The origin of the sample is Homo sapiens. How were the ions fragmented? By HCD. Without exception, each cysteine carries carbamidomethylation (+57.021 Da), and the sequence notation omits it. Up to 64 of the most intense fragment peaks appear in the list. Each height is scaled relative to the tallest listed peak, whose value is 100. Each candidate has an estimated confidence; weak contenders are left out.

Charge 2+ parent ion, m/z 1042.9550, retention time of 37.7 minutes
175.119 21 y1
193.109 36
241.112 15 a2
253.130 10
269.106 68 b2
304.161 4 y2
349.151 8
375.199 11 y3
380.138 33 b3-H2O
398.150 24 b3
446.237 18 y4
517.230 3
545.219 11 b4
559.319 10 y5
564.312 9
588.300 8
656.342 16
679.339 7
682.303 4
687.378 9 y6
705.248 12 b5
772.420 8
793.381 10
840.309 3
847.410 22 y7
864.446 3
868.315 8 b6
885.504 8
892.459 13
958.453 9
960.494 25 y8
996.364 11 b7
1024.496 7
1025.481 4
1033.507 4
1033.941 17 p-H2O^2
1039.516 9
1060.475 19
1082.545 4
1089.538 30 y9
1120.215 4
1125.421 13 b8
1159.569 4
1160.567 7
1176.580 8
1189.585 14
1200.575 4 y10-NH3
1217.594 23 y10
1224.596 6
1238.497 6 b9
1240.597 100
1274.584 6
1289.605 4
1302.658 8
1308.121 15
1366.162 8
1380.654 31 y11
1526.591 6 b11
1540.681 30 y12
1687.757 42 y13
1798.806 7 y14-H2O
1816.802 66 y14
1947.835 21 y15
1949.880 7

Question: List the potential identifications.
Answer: HMEFCYQELCQLAAER
Match confidence: confident, 99%

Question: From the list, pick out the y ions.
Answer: y1, y2, y3, y4, y5, y6, y7, y8, y9, y10, y11, y12, y13, y14 and y15.